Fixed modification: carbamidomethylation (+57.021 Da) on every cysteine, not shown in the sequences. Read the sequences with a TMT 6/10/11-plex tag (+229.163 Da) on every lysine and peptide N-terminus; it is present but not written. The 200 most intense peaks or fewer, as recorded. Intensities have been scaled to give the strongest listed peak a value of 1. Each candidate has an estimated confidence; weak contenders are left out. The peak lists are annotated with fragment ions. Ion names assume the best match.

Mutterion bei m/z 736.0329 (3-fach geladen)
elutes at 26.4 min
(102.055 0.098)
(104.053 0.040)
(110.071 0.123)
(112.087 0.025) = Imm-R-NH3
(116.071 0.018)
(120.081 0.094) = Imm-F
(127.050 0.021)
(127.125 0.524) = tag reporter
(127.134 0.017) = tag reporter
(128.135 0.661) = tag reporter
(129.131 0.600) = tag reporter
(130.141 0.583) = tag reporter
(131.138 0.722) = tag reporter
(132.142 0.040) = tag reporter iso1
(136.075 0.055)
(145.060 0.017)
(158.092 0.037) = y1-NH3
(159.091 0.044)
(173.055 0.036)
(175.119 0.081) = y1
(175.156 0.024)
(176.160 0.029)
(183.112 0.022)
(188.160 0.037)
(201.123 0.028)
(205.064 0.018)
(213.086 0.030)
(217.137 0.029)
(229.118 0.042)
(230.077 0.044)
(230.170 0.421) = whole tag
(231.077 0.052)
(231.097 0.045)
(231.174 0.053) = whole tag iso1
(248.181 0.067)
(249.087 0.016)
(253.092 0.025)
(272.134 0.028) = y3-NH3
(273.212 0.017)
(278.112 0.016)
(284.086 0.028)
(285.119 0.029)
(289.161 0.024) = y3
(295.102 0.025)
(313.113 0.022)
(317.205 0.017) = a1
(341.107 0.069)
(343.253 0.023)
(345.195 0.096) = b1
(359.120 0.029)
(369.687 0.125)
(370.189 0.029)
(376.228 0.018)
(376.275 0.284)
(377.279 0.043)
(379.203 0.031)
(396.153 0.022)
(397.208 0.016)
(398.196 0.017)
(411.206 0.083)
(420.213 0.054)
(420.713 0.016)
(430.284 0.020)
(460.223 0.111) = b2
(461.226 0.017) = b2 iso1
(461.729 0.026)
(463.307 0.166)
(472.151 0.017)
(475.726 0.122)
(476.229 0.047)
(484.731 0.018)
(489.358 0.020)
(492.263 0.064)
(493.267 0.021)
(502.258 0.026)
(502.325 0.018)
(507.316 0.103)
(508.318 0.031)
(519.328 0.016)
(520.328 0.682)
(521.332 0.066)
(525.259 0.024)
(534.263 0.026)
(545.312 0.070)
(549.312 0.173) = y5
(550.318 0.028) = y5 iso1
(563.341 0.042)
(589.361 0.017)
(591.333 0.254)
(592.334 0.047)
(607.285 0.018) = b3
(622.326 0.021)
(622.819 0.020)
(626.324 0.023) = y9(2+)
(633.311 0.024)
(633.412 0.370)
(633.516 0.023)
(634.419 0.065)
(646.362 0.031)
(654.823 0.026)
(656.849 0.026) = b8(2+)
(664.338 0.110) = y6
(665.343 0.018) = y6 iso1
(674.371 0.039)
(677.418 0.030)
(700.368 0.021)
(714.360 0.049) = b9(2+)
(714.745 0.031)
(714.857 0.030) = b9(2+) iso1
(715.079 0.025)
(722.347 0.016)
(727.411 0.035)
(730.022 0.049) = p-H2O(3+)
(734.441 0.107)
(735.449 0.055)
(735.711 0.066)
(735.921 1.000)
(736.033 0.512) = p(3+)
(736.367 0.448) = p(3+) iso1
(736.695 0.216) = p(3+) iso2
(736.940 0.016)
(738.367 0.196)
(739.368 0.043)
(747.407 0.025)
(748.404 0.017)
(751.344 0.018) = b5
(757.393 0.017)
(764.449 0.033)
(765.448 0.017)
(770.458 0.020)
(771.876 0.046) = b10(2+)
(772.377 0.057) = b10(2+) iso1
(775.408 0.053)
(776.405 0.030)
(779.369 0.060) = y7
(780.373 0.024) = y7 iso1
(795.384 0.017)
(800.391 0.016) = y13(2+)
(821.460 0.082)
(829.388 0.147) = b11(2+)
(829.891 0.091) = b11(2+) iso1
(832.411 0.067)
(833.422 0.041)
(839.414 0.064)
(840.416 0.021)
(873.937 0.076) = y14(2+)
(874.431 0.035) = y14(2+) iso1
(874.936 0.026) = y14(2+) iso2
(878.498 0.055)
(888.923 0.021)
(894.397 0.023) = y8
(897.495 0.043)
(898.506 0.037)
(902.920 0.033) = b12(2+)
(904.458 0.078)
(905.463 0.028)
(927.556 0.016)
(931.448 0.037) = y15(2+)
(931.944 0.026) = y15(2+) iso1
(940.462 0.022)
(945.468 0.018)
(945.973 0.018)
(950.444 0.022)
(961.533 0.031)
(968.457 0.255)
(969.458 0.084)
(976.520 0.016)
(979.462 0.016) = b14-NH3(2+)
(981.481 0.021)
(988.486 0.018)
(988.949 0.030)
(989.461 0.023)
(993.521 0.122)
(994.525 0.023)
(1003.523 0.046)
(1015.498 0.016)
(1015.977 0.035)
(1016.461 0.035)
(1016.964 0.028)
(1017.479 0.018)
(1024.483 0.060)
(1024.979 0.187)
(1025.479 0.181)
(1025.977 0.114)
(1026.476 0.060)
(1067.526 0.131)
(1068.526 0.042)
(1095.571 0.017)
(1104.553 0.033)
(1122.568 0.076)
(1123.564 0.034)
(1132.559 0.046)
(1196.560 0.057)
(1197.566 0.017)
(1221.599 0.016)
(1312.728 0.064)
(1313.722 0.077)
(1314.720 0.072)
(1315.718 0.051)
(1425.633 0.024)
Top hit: DDFGSGFKDDDFLGGR 99%
PTMs: only the fixed ones
Chemical formula: C92[13C]8H146N22[15N]2O32
Monoisotopic mass: 2205.0744 Da
Error: +1.1 ppm
Share of listed intensity explained: 42%
Backbone bonds with an ion: 12 of 15
From protein: Eukaryotic translation initiation factor 4H (EIF4H, A0A8V1ANP9)
Species: Gallus gallus
Neutral mass: 2205.077 Da

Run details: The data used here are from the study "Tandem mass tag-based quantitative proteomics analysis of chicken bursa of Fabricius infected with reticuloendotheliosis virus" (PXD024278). Taxon: Gallus gallus. The sample: strain: specific-pathogen-free chicken; material: bursa of Fabricius; fraction: 5. Proteolytic enzyme: trypsin. MS/MS on Q Exactive Plus, fragmentation by HCD.